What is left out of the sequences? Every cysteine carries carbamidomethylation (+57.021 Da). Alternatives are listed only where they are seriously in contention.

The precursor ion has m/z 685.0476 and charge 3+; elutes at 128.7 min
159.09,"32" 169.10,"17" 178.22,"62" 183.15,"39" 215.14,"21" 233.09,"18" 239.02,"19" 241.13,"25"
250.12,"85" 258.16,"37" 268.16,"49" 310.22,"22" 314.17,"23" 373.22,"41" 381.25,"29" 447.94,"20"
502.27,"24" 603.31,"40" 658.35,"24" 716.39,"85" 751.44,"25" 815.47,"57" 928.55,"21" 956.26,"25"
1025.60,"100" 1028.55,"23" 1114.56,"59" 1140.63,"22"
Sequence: NYPAVIIQEPLVLTEPTR (confidence 0.90)
Intensity explained: 62% | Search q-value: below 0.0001 | Organism: Homo sapiens | Order not shown by the fragments: N1-I6, I7-E9, P16-R18
Fragment ions: 373.22: y3 | 502.27: y4 | 603.31: y5 | 716.39: y6 | 815.47: y7 | 928.55: y8 | 1025.60: y9 | 658.35: b6 | 1028.55: b9 | 258.16: y2-18 | 250.12: a2 | 169.10: int(PA) | 215.14: int(LT) | 268.16: int(PAV) | 381.25: int(PAVI)

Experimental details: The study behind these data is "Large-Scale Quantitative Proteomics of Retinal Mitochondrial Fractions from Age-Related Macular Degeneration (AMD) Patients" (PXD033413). Sampled organism(s): Homo sapiens. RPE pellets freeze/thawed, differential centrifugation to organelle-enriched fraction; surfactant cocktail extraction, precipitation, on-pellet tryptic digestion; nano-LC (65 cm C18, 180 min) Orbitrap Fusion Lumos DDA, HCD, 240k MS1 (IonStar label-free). Sample conditions: material: retinal pigment epithelium, organelle-enriched fraction; clinical group: early AMD (Minnesota Grading System stage 2). The proteins underwent trypsin digestion. The instrument used was Orbitrap Fusion Lumos.